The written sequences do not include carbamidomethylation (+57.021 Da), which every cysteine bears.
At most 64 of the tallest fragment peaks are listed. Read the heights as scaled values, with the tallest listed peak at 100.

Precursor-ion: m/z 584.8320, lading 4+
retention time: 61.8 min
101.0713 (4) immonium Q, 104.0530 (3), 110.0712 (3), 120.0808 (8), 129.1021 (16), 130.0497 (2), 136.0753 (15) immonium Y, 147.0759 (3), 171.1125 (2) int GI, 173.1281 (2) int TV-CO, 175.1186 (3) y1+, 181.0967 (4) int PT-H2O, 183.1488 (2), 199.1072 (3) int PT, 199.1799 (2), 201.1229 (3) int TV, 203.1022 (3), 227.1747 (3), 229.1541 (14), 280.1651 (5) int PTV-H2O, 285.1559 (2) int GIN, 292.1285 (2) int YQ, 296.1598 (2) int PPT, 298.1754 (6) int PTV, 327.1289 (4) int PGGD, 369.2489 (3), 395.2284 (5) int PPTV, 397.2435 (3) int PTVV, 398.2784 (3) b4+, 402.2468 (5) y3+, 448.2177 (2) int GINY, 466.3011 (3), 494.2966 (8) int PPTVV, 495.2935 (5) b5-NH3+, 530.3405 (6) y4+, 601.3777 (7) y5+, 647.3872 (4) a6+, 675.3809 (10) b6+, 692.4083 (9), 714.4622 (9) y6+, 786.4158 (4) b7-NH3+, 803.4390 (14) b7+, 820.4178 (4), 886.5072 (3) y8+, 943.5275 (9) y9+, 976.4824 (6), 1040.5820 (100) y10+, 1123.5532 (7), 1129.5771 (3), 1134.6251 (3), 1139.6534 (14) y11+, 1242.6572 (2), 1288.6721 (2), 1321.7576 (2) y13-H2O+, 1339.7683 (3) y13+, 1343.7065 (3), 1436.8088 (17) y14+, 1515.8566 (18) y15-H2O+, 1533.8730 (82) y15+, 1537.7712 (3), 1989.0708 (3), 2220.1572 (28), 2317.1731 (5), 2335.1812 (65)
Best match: KVGINYQPPTVVPGGDLAKVQR
P(correct): 99%
Mods: none
Formula: C105H174N30O30
Error: -1.0 ppm
Cleavages seen: 14 of 21
Precursor neutral mass: 2335.299 Da
Residues the ladder does not order: K1-I4, N5-Y6, T10-V11, G15-D16, V20-Q21

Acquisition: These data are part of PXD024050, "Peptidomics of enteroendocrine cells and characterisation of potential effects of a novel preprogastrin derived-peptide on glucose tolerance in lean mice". Derived from Mus musculus. Digestion: none; peptides measured without protease treatment. Spectrometer: Q Exactive.